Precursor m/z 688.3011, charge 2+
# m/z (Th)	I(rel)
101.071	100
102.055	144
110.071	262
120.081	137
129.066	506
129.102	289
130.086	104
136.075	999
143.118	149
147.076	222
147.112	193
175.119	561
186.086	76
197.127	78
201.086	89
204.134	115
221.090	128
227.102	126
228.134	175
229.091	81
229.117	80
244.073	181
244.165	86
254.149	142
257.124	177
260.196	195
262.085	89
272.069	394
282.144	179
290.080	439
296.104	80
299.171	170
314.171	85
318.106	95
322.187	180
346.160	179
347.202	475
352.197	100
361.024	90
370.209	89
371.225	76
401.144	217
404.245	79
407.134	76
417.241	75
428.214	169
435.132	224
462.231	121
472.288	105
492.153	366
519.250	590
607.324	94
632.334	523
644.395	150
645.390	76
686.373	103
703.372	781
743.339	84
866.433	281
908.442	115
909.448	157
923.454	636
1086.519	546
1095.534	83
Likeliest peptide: EC[+57.0215]YGYALGDATR
Estimated probability: 99%
Modifications: carbamidomethylation on C2 | Molecular formula: C58H86N16O21S | Mass error: +0.2 ppm | Residues whose order the peaks leave open: E1-C2, A10-T11
Peak identities: 175.119: y1, 347.202: y3, 462.231: y4, 519.250: y5, 632.334: y6, 703.372: y7, 866.433: y8, 923.454: y9, 1086.519: y10, 290.080: b2, 272.069: b2-H2O, 435.132: b3-H2O, 492.153: b4-H2O, 102.055: a1, 262.085: a2, 221.090: int. YG, 136.075: imm(Y)

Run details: Source species: Homo sapiens. Experimental condition: run type: fraction series; strain: MHCC97H; material: cells; health: hepatocellular carcinoma; method: Q Exactive, data-dependent LC-MS/MS. Fragmentation: HCD.